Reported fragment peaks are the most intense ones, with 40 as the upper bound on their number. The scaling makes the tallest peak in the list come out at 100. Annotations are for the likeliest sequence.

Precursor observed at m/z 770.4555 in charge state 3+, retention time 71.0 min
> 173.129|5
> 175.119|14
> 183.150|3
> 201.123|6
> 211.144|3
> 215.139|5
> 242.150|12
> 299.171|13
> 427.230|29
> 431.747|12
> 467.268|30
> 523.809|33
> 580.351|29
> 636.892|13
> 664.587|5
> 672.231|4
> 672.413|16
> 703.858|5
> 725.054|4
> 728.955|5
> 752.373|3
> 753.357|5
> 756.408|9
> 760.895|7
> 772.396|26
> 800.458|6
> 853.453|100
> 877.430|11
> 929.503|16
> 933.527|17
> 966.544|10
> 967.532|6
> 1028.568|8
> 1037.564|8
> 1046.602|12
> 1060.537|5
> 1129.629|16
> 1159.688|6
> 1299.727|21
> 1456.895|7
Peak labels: 175.119 is y1 +R | 756.408 is y8 | 853.453 is y9 +P | 427.230 is y9^2+ | 966.544 is y10 +L | 431.747 is b9^2+ | 933.527 is b10 +A | 467.268 is b10^2+ | 1046.602 is b11 +L | 523.809 is b11^2+ | 1159.688 is b12 +L | 580.351 is b12^2+ | 636.892 is b13^2+ +L | 672.413 is b14^2+ +A | 1456.895 is b15 +L | 728.955 is b15^2+ | 183.150 is int. LP-CO | 211.144 is int. LP | 242.150 is int. GAL
Proposed sequence: RALPPAQAGALLLALPPASPSAAR
Est. probability: 90%
Precursor error: +2.9 ppm | Bonds covered: 9 of 23 | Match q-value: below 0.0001 | From protein: Immunity-related GTPase family Q protein (IRGQ, Q8WZA9) | Location: 448-471 | Protein's organism: Homo sapiens | Residues the ladder does not order: R1-G9, P17-A23

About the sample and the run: The study's record names Homo sapiens and Mus musculus. The study maps the composition of the excitatory synapse by proteomics of postsynaptic density (PSD) preparations from human iPSC-derived induced neurons and third-trimester fetal human cortex. It also maps the interactors of the neurodevelopmental disorder proteins CUL3 and DDX3X by immunoprecipitation from adult mouse cortex, with IgG as control. Experimental condition: strain: hiPSC-derived induced neurons; material: induced neurons; time: 3 weeks; extract: postsynaptic density fraction. Peptides were produced with trypsin as the protease. Instrument used: Q Exactive. Fragmentation used: HCD.